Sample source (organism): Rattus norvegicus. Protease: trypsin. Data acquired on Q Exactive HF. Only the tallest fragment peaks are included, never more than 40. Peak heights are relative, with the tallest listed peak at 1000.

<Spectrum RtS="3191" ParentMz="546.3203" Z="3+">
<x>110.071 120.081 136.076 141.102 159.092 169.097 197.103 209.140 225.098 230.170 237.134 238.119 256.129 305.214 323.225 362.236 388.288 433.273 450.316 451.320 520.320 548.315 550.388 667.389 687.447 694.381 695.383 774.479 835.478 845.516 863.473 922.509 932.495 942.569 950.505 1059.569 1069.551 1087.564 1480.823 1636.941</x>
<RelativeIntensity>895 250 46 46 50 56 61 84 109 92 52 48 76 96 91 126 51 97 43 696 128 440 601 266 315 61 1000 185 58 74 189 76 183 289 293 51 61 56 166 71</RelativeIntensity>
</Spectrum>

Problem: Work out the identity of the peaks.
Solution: {"451.320": "y1 +K(tmtpro)", "550.388": "y2 +V", "687.447": "y3 +H", "774.479": "y4 +S", "845.516": "y5 +A", "942.569": "y6 +P", "362.236": "b1 +(tmtpro)-G", "548.315": "b2 +W", "695.383": "b3 +F", "863.473": "b5 +PA", "950.505": "b6 +S", "1087.564": "b7 +H", "932.495": "b6-H2O", "1069.551": "b7-H2O", "520.320": "a2", "667.389": "a3", "835.478": "a5", "922.509": "a6", "1059.569": "a7", "1636.941": "p", "141.102": "internal PA-CO", "169.097": "internal PA", "197.103": "internal SH-CO", "209.140": "internal HV-CO", "225.098": "internal SH", "237.134": "internal HV", "238.119": "internal PAS-H2O", "256.129": "internal PAS", "110.071": "imm(H)", "120.081": "imm(F)", "159.092": "imm(W)", "305.214": "tag ion"}

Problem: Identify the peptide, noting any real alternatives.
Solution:
1) (tmtpro)-GWFPASHVK(tmtpro): 99%